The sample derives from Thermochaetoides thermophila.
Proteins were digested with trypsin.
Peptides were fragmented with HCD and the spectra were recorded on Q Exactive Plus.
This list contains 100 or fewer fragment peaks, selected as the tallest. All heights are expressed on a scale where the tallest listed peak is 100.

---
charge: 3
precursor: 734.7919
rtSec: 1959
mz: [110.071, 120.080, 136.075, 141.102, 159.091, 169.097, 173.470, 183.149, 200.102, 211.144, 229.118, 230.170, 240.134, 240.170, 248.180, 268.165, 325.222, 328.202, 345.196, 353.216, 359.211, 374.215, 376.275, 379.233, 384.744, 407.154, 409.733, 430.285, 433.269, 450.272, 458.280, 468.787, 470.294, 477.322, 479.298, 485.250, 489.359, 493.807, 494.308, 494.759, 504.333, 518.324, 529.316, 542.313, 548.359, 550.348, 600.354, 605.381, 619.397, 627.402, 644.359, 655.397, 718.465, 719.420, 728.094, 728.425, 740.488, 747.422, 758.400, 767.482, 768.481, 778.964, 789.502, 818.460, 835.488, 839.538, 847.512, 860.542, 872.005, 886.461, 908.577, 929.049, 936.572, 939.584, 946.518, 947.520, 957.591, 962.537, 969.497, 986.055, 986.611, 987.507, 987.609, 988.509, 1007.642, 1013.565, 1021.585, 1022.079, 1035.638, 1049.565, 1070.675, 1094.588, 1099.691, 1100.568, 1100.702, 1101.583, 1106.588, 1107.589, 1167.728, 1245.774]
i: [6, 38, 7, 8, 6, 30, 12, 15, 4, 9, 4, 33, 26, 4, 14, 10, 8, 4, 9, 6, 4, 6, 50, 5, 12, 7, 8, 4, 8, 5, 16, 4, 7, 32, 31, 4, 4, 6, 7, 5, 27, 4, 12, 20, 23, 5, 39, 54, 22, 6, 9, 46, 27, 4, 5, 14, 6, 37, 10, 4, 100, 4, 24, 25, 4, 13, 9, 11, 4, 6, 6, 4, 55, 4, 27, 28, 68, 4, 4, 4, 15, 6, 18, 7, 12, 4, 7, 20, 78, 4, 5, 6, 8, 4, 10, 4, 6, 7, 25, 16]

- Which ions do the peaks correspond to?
  - 768.481: b5
- 1035.638: b8
- 957.591: y7
- 936.572: b7
- 605.381: y3
- 376.275: y1
- 655.397: b4
- 230.170: intact tag
- 479.298: y7++
- 169.097: int. PA
- 504.333: y2
- 718.465: y4
- 240.134: int. PAA
- 1167.728: y9
- 789.502: y5
- 542.313: b3
- 1245.774: b10
- 183.149: int. LP-CO
- 1007.642: a8
- 860.542: y6
- 268.165: int. PAV
- 211.144: int. LP
- 141.102: int. PA-CO
- 470.294: y7-H2O++
- 353.216: int. LPAA
- 627.402: a4
- 908.577: a7
- 740.488: a5
- 379.233: int. PLPA
- 450.272: int. PLPAA
- 1070.675: y8
- 939.584: y7-H2O

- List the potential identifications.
  1) [+229.1629]-PSQILPAVPLPAALTQK[+229.1629] [very strong, 99%]

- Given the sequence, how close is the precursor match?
  Theoretical m/z = 734.7924, thus error = -0.7 ppm.